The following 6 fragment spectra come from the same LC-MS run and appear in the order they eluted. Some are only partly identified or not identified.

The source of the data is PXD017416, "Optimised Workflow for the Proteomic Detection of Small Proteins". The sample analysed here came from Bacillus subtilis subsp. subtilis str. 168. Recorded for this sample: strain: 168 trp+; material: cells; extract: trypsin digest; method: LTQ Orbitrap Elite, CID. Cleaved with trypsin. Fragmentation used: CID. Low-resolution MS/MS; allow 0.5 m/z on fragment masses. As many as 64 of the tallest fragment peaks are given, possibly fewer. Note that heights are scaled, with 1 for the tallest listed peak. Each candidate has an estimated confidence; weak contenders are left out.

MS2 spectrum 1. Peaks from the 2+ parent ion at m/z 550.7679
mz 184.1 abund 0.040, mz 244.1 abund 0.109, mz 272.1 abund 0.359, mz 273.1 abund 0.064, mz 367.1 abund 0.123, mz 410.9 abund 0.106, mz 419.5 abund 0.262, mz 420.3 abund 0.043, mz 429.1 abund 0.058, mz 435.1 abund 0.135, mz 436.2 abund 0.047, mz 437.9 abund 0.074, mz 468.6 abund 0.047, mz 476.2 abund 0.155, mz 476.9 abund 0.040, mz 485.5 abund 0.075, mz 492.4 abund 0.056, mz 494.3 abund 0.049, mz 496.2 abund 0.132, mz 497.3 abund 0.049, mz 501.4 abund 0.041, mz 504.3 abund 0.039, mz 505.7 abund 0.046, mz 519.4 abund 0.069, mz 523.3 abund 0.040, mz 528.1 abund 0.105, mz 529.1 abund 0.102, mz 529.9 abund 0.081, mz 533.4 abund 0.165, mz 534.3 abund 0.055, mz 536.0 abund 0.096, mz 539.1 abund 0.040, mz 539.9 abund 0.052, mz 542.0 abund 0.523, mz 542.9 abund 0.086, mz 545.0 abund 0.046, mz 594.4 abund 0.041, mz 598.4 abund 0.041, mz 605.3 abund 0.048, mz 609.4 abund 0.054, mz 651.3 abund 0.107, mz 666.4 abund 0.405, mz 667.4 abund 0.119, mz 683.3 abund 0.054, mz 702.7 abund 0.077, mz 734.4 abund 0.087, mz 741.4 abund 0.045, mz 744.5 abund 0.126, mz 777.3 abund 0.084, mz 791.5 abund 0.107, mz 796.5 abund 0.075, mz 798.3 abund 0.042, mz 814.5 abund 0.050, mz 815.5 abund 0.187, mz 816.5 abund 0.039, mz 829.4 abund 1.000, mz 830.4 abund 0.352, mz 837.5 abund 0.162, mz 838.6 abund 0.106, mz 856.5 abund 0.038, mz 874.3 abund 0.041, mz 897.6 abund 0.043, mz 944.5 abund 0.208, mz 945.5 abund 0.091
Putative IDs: {"(+57.02)-VDYGLEYGK": "70%"}
Peak annotations:
* 367.1 = y3
* 496.2 = y4
* 609.4 = y5
* 666.4 = y6
* 829.4 = y7
* 944.5 = y8
* 272.1 = b2
* 435.1 = b3
* 605.3 = b5
* 734.4 = b6
* 244.1 = a2
* 542.0 = precursor-H2O^2+
* 436.2 = b3 iso1
* 497.3 = y4 iso1
* 667.4 = y6 iso1
* 830.4 = y7 iso1
* 945.5 = y8 iso1

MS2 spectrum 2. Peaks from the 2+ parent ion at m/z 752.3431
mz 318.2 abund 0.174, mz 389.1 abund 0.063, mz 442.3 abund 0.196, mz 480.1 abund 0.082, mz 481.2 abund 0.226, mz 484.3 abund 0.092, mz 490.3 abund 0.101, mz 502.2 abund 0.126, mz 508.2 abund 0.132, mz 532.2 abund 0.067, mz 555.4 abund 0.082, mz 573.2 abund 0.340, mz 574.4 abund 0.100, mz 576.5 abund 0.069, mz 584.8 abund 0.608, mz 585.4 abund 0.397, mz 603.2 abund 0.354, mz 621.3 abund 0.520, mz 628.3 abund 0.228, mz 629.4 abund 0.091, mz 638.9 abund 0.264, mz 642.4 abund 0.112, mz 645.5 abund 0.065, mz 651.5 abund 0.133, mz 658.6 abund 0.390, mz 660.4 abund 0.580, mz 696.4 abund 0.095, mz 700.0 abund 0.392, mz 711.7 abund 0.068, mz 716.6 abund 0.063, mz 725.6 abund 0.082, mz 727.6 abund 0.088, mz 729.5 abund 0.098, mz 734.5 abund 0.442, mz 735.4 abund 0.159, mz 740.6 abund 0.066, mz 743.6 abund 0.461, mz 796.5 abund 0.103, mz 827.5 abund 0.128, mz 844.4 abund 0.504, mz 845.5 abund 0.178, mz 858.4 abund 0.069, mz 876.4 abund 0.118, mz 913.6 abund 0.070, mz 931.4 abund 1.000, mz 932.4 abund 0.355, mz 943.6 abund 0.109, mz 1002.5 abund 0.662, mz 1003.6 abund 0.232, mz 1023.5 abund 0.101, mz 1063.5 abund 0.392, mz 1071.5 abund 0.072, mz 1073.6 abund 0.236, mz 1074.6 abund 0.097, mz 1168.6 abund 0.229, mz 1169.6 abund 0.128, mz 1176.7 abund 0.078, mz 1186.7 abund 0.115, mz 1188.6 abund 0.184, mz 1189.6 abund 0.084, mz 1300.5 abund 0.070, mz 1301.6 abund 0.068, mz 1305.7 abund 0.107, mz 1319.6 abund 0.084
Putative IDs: none found

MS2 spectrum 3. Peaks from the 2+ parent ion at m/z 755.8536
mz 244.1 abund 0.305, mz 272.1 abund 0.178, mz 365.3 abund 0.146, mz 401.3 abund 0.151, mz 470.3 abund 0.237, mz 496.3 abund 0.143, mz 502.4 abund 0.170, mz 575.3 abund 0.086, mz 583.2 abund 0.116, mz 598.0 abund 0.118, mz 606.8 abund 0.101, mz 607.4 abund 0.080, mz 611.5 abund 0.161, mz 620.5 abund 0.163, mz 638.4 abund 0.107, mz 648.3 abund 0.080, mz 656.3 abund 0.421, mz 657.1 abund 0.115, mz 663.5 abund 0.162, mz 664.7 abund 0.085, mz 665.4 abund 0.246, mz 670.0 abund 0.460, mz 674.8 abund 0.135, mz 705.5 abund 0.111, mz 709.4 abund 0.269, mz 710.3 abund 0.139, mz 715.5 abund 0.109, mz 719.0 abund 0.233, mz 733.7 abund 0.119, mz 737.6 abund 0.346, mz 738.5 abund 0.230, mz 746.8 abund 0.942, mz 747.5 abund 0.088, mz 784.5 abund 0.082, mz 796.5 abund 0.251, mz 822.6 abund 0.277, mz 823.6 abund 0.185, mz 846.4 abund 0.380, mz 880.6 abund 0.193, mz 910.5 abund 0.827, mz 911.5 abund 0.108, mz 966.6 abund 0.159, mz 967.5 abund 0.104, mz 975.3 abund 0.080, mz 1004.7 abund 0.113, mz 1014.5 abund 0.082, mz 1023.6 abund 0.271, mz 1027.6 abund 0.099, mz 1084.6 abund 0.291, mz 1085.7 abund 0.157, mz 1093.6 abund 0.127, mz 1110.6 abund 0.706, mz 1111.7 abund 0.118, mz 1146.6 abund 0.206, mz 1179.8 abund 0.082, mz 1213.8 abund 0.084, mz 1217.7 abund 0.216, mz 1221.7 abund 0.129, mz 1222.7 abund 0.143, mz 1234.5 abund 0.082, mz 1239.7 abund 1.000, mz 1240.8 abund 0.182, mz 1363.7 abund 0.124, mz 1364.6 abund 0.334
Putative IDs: {"(+57.02)-DVESLNMYHAFK": "85%"}
Modified residues: carbamidomethylation on the N-terminus
Peak annotations:
* 365.3 = y3
* 502.4 = y4
* 665.4 = y5
* 796.5 = y6
* 910.5 = y7
* 1023.6 = y8
* 1110.6 = y9
* 1239.7 = y10
* 620.5 = y10^2+
* 670.0 = y11^2+
* 272.1 = b2
* 401.3 = b3
* 715.5 = b6
* 846.4 = b7
* 1146.6 = b9
* 1217.7 = b10
* 1364.6 = b11
* 648.3 = y5-NH3
* 1093.6 = y9-NH3
* 470.3 = b4-H2O
* 244.1 = a2
* 746.8 = precursor-H2O^2+
* 911.5 = y7 iso1
* 1111.7 = y9 iso1
* 1240.8 = y10 iso1

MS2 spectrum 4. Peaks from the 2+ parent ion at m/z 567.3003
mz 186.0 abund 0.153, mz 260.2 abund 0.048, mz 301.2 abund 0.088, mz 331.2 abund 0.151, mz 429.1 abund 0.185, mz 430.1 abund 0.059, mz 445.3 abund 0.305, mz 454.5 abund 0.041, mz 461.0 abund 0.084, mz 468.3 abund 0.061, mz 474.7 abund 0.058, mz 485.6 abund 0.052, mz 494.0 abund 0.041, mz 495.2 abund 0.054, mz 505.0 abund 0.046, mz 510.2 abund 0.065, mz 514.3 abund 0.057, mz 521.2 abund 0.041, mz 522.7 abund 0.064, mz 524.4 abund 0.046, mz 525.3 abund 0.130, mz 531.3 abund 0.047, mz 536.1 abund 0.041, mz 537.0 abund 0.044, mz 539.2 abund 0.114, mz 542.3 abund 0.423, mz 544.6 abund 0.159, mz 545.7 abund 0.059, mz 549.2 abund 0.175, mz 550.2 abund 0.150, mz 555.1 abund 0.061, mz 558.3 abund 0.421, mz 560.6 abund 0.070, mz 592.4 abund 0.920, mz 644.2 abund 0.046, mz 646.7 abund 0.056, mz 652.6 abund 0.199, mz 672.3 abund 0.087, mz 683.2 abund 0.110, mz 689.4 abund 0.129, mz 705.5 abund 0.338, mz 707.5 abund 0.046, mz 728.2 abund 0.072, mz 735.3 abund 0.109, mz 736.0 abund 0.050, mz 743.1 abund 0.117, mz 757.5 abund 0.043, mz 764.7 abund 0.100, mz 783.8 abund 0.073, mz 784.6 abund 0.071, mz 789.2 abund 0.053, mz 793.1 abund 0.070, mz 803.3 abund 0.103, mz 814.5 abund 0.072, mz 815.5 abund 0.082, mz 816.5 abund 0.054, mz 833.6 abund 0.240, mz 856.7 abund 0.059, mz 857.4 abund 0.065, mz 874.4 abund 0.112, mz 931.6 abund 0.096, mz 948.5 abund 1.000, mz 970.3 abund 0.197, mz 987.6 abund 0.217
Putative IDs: {"(+57.02)-GADQIFNALK": "70%"}
Peak annotations:
* 260.2 = y2
* 331.2 = y3
* 445.3 = y4
* 592.4 = y5
* 705.5 = y6
* 833.6 = y7
* 948.5 = y8
* 510.2 = y9^2+
* 186.0 = b2
* 301.2 = b3
* 429.1 = b4
* 542.3 = b5
* 689.4 = b6
* 803.3 = b7
* 874.4 = b8
* 987.6 = b9
* 931.6 = y8-NH3
* 524.4 = b5-H2O
* 525.3 = b5-NH3
* 672.3 = b6-NH3
* 857.4 = b8-NH3
* 970.3 = b9-NH3
* 514.3 = a5
* 558.3 = precursor-H2O^2+
* 430.1 = b4 iso1

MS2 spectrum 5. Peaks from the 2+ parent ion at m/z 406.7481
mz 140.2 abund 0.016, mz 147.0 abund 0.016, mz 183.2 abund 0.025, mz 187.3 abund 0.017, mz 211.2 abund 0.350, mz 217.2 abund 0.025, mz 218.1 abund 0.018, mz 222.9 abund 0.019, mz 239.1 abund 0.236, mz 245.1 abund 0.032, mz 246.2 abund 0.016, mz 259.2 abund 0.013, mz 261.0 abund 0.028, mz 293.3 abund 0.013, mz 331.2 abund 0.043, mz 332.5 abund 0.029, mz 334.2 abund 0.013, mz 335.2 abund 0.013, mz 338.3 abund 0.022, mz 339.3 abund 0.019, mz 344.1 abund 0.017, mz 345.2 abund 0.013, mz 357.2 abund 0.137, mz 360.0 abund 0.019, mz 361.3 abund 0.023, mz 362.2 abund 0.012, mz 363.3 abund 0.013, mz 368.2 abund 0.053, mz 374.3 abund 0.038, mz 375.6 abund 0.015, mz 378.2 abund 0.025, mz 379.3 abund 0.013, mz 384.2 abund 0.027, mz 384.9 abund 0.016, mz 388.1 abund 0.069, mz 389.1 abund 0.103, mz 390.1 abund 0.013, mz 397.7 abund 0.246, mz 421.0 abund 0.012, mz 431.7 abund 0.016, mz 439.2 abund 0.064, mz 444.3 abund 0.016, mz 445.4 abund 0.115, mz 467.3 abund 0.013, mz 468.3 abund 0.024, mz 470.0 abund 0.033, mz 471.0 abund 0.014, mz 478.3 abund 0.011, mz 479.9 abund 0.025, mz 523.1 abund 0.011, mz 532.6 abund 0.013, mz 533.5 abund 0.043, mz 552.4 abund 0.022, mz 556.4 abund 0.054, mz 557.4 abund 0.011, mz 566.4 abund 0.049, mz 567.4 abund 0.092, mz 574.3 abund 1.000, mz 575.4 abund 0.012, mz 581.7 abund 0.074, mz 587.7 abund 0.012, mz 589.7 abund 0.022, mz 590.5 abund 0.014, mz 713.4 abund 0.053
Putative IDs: {"(+26.02)-VLEAINK": "60%"}
Peak annotations:
* 261.0 = y2
* 374.3 = y3
* 445.4 = y4
* 574.3 = y5
* 239.1 = b2
* 368.2 = b3
* 439.2 = b4
* 552.4 = b5
* 357.2 = y3-NH3
* 556.4 = y5-H2O
* 211.2 = a2
* 397.7 = precursor-H2O^2+
* 557.4 = y5-H2O iso1
* 575.4 = y5 iso1

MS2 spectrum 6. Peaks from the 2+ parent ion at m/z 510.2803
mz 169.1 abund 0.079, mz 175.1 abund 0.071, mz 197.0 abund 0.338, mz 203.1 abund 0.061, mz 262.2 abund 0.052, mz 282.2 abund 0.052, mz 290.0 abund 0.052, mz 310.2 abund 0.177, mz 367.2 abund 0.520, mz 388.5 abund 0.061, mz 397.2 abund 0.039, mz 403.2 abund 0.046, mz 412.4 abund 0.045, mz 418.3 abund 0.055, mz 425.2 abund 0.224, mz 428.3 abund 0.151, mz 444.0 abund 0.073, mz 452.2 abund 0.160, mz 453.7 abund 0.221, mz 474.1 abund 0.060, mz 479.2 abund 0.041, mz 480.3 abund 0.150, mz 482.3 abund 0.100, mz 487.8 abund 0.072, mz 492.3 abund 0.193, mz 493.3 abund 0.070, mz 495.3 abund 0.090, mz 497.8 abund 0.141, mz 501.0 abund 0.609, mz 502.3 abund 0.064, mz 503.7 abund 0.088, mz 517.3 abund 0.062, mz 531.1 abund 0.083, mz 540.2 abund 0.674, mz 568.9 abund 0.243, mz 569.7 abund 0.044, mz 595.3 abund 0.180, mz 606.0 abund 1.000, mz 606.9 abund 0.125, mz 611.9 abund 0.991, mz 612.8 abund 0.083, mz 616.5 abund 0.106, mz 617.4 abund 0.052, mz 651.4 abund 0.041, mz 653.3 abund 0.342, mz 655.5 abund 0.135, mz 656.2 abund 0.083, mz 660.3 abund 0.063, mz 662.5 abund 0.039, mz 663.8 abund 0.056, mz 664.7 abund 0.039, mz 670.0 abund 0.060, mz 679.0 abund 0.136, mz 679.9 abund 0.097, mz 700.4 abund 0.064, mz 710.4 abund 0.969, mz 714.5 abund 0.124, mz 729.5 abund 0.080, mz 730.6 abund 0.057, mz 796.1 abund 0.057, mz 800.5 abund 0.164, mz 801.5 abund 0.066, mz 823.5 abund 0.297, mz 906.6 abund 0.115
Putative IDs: no peptide assigned